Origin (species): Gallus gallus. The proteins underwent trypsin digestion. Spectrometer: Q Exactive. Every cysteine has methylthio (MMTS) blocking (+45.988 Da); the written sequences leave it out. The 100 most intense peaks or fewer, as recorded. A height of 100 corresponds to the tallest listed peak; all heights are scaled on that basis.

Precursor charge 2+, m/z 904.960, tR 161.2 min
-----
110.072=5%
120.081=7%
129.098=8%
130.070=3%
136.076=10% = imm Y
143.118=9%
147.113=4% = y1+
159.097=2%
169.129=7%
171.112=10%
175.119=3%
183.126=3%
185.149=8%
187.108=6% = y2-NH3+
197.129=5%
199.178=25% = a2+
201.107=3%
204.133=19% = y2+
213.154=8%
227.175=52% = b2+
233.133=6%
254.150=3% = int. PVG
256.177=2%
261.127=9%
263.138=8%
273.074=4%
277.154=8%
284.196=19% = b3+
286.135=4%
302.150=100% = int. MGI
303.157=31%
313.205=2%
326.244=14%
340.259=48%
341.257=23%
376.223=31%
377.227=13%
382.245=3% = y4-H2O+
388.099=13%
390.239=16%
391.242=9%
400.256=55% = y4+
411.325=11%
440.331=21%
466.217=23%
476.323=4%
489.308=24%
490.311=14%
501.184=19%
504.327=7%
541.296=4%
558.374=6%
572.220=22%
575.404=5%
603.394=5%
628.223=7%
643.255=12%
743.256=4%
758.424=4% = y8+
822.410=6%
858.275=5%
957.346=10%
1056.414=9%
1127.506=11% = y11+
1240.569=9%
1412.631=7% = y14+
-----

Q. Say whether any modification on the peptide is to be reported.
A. Negative.

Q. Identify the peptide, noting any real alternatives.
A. ILGLGDLGCYGMGIPVGK (0.99)

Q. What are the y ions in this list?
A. y1, y2, y4, y8, y11 and y14.

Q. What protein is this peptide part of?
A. Malic enzyme (Q90XC0), residues 145 to 162; it is shared, with other genes numbering 1.

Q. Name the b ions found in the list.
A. b2 and b3.